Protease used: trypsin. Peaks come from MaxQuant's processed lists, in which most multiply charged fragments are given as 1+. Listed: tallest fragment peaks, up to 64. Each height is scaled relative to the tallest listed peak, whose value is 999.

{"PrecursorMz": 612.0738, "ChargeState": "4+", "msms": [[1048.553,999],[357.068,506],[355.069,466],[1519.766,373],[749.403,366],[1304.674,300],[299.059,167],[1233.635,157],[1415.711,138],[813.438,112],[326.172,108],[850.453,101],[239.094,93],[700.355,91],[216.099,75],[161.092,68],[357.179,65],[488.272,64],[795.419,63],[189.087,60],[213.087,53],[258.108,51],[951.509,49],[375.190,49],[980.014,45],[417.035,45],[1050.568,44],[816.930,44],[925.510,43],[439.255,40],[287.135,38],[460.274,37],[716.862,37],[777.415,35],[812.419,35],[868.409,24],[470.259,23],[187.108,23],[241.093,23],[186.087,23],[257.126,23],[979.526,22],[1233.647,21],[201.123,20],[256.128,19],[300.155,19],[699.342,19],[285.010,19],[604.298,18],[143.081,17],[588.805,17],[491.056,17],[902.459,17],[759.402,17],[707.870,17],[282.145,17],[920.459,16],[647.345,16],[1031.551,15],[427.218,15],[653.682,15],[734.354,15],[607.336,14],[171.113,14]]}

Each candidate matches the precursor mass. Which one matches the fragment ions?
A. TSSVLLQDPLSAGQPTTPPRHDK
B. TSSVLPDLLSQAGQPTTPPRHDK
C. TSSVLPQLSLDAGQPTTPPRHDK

Candidate B, TSSVLPDLLSQAGQPTTPPRHDK.

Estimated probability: 0.99
Interpreted peaks: y6+ at 749.403, y7+ at 850.453, y8+ at 951.509, y9+ at 1048.553, y10++ at 588.805, y11+ at 1233.635, y12+ at 1304.674, y13++ at 716.862, y14+ at 1519.766, y15++ at 816.930, y18++ at 979.526, b2+ at 189.087, b4+ at 375.190, b5+ at 488.272, b7+ at 700.355, b8+ at 813.438, y13-NH3+ at 1415.711, y13-H2O++ at 707.870, b3-H2O+ at 258.108, b4-H2O+ at 357.179, b5-H2O+ at 470.259, b8-H2O+ at 795.419, a2+ at 161.092, a5+ at 460.274, internal GQ at 186.087, internal SV at 187.108, internal LS at 201.123, internal PD at 213.087, internal SQ at 216.099, internal QAG at 257.126, internal PTT-H2O at 282.145, internal SQA at 287.135, internal PTT at 300.155, internal LPD at 326.172, internal LPDL at 439.255